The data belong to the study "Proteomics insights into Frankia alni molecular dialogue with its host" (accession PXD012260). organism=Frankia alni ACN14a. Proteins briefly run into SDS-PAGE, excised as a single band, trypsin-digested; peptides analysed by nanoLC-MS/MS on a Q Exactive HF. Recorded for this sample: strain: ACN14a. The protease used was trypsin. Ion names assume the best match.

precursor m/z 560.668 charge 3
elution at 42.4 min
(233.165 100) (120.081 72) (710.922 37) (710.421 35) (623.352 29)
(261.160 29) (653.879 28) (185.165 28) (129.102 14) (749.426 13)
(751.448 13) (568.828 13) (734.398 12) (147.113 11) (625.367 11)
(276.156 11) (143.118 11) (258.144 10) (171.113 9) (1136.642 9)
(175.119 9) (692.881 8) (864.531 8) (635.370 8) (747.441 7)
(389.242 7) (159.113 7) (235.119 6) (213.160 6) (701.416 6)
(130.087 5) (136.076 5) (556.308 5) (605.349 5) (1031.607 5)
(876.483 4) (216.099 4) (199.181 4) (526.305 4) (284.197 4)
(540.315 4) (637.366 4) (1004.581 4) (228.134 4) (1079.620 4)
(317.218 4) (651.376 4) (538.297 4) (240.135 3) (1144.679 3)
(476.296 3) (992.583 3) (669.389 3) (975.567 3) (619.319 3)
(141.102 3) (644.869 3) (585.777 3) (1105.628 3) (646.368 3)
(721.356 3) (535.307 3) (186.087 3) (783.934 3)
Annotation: 147.11 y1; 276.16 y2; 389.24 y3; 526.31 y4; 623.35 y5; 751.45 y6; 864.53 y7; 992.58 y8; 1079.62 y9; 540.32 y9^2; 1136.64 y10; 568.83 y10^2; 625.37 y11^2; 653.88 y12^2; 710.42 y13^2; 261.16 b2; 129.10 y1-H2O; 130.09 y1-NH3; 258.14 y2-H2O; 975.57 y8-NH3; 644.87 y12-H2O^2; 701.42 y13-H2O^2; 233.17 a2; 143.12 int. LG-CO; 171.11 int. LG; 216.10 int. SQ; 228.13 int. GLG; 235.12 int. PH; 284.20 int. ILG; 476.30 int. IKPH; 120.08 immonium F; 710.92 y13^2 iso1
Proposed sequence: FILGLGSQIKPHIEK
Match confidence: very high
Modified residues: none; Elemental formula: C79H130N20O20; Matched intensity: 74%; Residues whose order the peaks leave open: F1-I2
Probably co-isolated: LVGGTFTKEPYGIGIK [z=3] - 213.16 b2; 317.22 y3; 747.44 y7; 876.48 y8; 1004.58 y9; 1105.63 y10